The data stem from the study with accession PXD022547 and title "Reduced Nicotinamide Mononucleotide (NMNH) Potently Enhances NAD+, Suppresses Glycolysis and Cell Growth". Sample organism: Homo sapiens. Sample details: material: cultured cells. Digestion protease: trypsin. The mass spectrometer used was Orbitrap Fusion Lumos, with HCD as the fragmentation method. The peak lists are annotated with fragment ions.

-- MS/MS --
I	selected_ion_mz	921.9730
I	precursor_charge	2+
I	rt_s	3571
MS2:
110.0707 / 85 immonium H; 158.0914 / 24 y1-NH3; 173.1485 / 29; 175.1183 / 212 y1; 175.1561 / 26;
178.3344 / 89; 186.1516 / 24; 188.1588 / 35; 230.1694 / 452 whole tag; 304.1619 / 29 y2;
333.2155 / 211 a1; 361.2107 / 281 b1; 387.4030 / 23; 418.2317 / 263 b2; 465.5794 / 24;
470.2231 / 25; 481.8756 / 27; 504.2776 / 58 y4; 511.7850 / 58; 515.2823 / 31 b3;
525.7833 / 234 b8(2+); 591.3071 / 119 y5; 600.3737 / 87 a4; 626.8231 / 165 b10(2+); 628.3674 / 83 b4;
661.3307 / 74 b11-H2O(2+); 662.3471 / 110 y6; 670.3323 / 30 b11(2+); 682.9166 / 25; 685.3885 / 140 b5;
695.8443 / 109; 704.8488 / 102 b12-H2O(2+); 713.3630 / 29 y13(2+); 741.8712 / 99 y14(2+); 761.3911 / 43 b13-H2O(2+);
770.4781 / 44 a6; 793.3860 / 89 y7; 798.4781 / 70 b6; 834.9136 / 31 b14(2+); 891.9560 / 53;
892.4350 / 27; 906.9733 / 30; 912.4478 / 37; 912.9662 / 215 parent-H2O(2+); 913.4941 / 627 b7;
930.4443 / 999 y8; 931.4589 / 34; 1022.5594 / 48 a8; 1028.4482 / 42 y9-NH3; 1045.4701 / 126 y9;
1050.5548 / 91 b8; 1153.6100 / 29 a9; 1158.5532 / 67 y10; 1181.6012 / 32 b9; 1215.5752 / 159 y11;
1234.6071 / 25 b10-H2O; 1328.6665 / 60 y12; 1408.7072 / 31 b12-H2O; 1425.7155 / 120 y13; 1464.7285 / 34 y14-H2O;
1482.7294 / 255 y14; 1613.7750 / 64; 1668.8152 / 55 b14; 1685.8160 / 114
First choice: [TMT6plex]-MGPLGLDHMASSIER - confident
Mods: a TMT 6/10/11-plex tag on the N-terminus; Monoisotopic mass: 1841.9331 Da; Error: -0.9 ppm; Matched intensity: 88%; From protein: Heterogeneous nuclear ribonucleoprotein M (HNRNPM, P52272); Residues: 457-471; Protein's organism: Homo sapiens; Neutral mass: 1841.931 Da